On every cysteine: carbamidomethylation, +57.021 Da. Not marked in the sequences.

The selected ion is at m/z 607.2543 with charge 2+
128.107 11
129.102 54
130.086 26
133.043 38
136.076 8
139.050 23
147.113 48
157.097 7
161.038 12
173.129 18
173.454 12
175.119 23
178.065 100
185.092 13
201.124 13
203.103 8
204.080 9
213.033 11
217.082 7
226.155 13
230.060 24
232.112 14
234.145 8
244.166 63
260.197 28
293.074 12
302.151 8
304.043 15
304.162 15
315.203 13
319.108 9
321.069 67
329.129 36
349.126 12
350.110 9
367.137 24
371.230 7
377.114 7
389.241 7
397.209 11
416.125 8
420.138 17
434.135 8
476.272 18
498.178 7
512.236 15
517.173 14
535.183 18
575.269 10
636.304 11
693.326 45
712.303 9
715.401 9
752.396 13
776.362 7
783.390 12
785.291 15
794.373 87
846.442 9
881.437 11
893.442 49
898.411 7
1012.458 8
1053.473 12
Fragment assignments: 147.113 [y1] | 260.197 [y2] | 389.241 [y3] | 476.272 [y4] | 636.304 [y5] | 693.326 [y6] | 794.373 [y7] | 893.442 [y8] | 1053.473 [y9] | 321.069 [b2] | 420.138 [b3] | 129.102 [y1-H2O] | 130.086 [y1-NH3] | 371.230 [y3-H2O] | 776.362 [y7-H2O] | 133.043 [a1] | 293.074 [a2] | 319.108 [internal-TGC] | 377.114 [internal-CSE] | 434.135 [internal-GCSE]
Putative IDs:
1. CCVTGCSEIK, probability 99%
Formula: C46H80N14O18S3 | Calculated monoisotopic mass: 1212.4937 Da | Share of listed intensity explained: 44% | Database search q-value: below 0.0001 | Source protein: Pyruvate, phosphate dikinase (ppdK, D5RDT8) | Residues whose order the peaks leave open: none
Likely interfering peptide: DNHMTGEIAPK/2 at m/z 606.79, with 244.166 [y2] | 315.203 [y3] | 367.137 [b3] | 498.178 [b4] | 715.401 [y7] | 785.291 [b7] | 846.442 [y8]

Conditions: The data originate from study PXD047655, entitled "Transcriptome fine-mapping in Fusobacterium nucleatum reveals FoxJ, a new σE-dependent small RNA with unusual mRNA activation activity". Organism: Fusobacterium nucleatum subsp. nucleatum ATCC 23726. Sample conditions: strain: ATCC 23726; material: cells; genome: NZ_CP028109.1. The protease here was trypsin. Setup: Orbitrap Fusion, HCD.